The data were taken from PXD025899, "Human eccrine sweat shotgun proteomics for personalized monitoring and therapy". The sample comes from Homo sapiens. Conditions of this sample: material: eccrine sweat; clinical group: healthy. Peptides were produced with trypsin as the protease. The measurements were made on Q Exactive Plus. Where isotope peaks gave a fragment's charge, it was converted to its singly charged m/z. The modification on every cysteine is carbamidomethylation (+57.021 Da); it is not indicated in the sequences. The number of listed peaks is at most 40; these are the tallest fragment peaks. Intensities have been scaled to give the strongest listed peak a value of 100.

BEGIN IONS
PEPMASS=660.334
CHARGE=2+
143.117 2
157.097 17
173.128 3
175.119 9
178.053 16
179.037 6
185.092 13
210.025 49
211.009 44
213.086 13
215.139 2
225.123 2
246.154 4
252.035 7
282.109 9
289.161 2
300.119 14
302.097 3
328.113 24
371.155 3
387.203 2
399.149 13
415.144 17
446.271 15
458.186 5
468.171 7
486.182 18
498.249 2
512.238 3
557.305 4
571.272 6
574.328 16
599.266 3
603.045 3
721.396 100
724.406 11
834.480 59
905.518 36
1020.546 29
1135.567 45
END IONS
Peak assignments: y1+ +R at 175.119, y2+ +A at 246.154, y4+ +SL at 446.271, y5+ +Q at 574.328, y6+ +F at 721.396, y7+ +I at 834.480, y8+ +A at 905.518, y9+ +D at 1020.546, y10+ +D at 1135.567, b2+ +SP at 185.092, b3+ +D at 300.119, b4+ +D at 415.144, b5+ +A at 486.182, b6+ +I at 599.266, y5-NH3+ at 557.305, b3-H2O+ at 282.109, b5-H2O+ at 468.171, a2+ at 157.097, a5+ at 458.186, a6+ at 571.272, internal-PD at 213.086, internal-DDA at 302.097, internal-PDD at 328.113, internal-PDDA at 399.149
Candidate peptides: {"SPDDAIFQSLAR": "almost certain, 99%"}
Chemical formula: C57H90N16O20; Share of listed intensity explained: 75%; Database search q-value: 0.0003; From protein: Carboxypeptidase E (CPE, P16870); Position in protein: 272-283; Taxon: Homo sapiens; Precursor neutral mass: 1318.653 Da; Order taken from the database: S1-P2, S9-L10